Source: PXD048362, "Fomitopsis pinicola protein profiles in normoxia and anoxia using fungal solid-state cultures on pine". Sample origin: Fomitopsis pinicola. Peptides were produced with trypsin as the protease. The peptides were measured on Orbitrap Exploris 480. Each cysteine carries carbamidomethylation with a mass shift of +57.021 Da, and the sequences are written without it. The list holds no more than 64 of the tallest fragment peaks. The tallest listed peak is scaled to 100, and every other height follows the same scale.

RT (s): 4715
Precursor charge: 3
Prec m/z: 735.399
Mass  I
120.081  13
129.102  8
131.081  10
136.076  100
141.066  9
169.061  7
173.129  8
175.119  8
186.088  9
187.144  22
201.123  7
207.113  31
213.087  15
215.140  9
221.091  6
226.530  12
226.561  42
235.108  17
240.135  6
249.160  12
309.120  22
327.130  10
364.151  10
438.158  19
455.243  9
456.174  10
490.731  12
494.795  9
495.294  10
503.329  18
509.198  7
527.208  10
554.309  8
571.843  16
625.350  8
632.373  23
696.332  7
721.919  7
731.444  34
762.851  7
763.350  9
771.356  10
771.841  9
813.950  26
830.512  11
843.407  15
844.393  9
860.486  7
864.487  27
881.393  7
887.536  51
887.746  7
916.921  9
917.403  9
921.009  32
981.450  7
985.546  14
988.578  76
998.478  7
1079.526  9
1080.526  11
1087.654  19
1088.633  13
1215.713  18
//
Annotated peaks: y1+ +R 175.12; y10++ 571.84; y16++ 864.49; y18++ +EL 985.55; b2+ +AY 235.11; b3+ +E 364.15; a2+ 207.11; F immonium 120.08; Y immonium 136.08
Top candidate: AYELTGQLADARPLFLAAQR
Posterior probability: 90%
Modifications: none
Matched intensity: 23%
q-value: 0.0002
From protein: PCI domain-containing protein (FOMPIDRAFT_1146329, S8E7A2)
Order not shown by the fragments: A1-Y2, T5-D10, A11-Q19